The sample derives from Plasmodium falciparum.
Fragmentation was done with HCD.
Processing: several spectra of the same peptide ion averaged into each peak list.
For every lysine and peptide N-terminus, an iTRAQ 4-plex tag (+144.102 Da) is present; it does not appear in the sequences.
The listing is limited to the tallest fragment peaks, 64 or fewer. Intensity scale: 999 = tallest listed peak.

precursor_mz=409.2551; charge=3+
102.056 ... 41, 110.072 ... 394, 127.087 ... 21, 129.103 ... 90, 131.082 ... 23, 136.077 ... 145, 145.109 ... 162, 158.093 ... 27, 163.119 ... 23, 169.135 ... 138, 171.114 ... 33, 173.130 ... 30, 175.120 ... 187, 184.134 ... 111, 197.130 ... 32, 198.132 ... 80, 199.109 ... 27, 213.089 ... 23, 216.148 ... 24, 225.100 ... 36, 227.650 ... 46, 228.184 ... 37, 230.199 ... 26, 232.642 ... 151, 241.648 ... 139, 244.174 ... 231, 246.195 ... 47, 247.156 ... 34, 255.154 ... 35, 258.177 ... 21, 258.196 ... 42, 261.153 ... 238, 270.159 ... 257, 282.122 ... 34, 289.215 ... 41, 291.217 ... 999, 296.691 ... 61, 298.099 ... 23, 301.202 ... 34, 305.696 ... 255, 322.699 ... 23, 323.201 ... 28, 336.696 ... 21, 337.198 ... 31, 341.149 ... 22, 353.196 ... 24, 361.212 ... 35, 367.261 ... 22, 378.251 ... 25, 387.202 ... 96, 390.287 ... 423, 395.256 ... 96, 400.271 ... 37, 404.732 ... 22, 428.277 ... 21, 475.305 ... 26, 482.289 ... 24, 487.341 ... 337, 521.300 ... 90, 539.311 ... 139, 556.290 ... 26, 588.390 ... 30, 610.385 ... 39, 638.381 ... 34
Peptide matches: {"LHSGVTPVK": "99%"}
Elemental formula: C50[13C]6H96N14[15N]2O14
Cleavages seen: 8 of 8
Ions assigned: 291.217 y1, 390.287 y2, 487.341 y3, 244.174 y3^2, 588.390 y4, 258.196 b1, 395.256 b2, 198.132 b2^2, 482.289 b3, 241.648 b3^2, 539.311 b4, 270.159 b4^2, 638.381 b5, 232.642 b3-H2O^2, 521.300 b4-H2O, 261.153 b4-H2O^2, 361.212 b6-H2O^2, 230.199 a1, 367.261 a2, 610.385 a5, 169.135 internal-PV-CO, 171.114 internal-TP-CO, 197.130 internal-PV, 199.109 internal-TP, 225.100 internal-HS, 282.122 internal-HSG, 110.072 imm. H, 145.109 cleaved tag